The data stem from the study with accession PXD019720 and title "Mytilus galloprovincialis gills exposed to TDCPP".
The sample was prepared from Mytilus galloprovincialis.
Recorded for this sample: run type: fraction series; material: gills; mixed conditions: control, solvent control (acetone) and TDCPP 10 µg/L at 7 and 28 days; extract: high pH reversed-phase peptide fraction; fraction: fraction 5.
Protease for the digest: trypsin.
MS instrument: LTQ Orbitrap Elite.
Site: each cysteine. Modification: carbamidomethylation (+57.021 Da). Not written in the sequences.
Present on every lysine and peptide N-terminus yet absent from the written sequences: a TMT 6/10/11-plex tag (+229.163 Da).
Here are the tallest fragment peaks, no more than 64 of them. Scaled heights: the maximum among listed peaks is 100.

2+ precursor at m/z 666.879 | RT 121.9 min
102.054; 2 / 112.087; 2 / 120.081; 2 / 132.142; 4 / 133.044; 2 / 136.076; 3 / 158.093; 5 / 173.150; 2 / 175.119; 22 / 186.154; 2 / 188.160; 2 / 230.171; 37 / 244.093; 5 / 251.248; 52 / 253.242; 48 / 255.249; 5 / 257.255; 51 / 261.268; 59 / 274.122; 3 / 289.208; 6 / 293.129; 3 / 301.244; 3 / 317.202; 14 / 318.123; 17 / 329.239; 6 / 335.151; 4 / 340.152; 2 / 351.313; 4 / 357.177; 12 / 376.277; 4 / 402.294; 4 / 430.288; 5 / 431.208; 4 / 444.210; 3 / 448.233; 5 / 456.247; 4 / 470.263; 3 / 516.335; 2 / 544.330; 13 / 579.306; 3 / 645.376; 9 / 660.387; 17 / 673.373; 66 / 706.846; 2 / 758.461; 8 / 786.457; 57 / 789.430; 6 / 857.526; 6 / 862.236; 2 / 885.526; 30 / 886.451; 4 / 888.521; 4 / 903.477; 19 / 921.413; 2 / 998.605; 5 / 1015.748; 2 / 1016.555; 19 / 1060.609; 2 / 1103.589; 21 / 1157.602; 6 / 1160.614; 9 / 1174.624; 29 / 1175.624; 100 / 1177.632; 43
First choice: SLNELVICR (confidence 99%)
Modifications: only the fixed ones; Molecular formula: C54[13C]4H102N15[15N]O17S; Matched intensity: 46%; Backbone bonds with an ion: 8 of 8; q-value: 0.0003; Observed mass: 1331.743 Da; Order not shown by the fragments: none
What each peak is: 102.054: Imm-E, 112.087: Imm-R-NH3, 133.044: Imm-C(cam), 158.093: y1-NH3, 175.119: y1, 230.171: intact tag, 289.208: a1, 317.202: b1, 318.123: y2-NH3, 335.151: y2, 357.177: LNE internal, 402.294: a2, 430.288: b2, 431.208: y3-NH3, 448.233: y3, 456.247: NELV internal, 470.263: LNEL internal, 516.335: a3, 544.330: b3, 645.376: a4, 660.387: y5, 673.373: b4, 758.461: a5, 786.457: b5, 789.430: y6, 857.526: a6, 885.526: b6, 886.451: y7-NH3, 903.477: y7, 998.605: b7, 1016.555: y8